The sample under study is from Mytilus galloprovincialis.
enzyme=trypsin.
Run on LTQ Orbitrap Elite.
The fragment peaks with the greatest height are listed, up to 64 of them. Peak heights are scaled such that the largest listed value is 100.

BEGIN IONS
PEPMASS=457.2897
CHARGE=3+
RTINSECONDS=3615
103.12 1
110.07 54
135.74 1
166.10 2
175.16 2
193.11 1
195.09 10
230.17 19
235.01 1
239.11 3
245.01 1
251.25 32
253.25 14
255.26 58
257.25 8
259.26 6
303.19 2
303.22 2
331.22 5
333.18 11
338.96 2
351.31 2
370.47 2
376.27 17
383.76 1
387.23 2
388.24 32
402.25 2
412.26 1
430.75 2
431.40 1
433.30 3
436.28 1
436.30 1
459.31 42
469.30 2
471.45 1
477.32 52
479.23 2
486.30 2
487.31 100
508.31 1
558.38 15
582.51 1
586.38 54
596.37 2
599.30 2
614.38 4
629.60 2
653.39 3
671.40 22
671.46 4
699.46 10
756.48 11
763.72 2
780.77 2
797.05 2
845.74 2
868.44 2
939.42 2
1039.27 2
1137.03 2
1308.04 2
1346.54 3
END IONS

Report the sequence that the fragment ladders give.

With a charge of 3+, the precursor at m/z 457.2897 amounts to 1368.847 Da as a neutral molecule.

The y ladder begins at 19.018 (water plus a proton) and is read from the C-terminus:
y1 376.27: +357.25 = K(+229.16)
y2 477.32: +101.05 = T
y3 614.38: +137.06 = H
y4 671.40: +57.02 = G
Beyond the last y ion, up to the whole peptide (MH+): 698.45 = a gap, not read here

b fragments, read from the N-terminus, starting with one proton (1.007):
b1 331.22: +330.21 = T with the terminal +229.16
b2 388.24: +57.02 = G
b3 487.31: +99.07 = V
b4 586.38: +99.07 = V
b5 699.46: +113.08 = L/I
b6 756.48: +57.02 = G
Last b ion to whole peptide (MH+, less water): 595.36 = a gap, not read here

Peptide matched to the spectrum: [TMT6plex]-TGVVIGHTK[TMT6plex], computed mass 1368.849 Da. The masses do not tell L from I, so that choice is not read from the ladders.

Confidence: 99%
Peak identities:
- H immonium, 110.07
- internal GH, 195.09
- intact tag, 230.17
- internal HT, 239.11
- a1, 303.22
- b1, 331.22
- y1, 376.27
- b2, 388.24
- a3, 459.31
- b3-H2O, 469.30
- y2, 477.32
- b3, 487.31
- a4, 558.38
- b4, 586.38
- y3-H2O, 596.37
- y3, 614.38
- y4-H2O, 653.39
- y4, 671.40
- a5, 671.46
- b5, 699.46
- b6, 756.48